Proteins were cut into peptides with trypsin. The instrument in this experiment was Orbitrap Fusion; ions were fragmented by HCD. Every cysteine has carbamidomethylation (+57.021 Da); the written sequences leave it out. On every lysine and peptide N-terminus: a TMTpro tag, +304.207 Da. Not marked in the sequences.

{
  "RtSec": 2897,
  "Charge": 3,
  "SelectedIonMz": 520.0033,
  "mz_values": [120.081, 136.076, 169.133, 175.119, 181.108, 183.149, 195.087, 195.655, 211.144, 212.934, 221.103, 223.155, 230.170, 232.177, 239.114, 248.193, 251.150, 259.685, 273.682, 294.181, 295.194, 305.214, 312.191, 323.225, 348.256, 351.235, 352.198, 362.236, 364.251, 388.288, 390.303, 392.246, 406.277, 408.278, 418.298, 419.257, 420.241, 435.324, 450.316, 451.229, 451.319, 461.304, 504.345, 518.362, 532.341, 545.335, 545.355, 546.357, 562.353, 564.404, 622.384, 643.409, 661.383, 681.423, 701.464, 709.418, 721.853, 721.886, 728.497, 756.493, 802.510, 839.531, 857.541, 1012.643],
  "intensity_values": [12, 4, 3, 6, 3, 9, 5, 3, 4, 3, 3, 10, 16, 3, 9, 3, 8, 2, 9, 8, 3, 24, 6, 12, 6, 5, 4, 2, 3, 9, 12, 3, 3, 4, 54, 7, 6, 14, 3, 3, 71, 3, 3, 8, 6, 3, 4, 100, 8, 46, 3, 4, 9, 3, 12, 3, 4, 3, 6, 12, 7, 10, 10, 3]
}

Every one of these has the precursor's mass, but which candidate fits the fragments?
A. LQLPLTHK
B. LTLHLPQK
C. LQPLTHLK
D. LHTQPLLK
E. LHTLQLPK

C
How many b and y ions does each candidate match? 6 for A, 2 for B, 11 for C, 3 for D and 2 for E.

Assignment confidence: 0.99
Interpreted peaks: y1 = 451.32; y2 = 564.40; y3 = 701.46; y3(2+) = 351.24; y4 = 802.51; y6 = 1012.64; b1 = 418.30; b2 = 546.36; b3 = 643.41; b4 = 756.49; b5 = 857.54; b5-H2O = 839.53; b7-H2O(2+) = 545.34; a1 = 390.30; a2 = 518.36; a4 = 728.50; int(PL-CO) = 183.15; int(PL) = 211.14; int(TH-H2O) = 221.10; int(HL-CO) = 223.16; int(TH) = 239.11; int(HL) = 251.15; int(PLT-H2O) = 294.18; int(PLT) = 312.19; int(LTH) = 352.20; tag ion = 305.21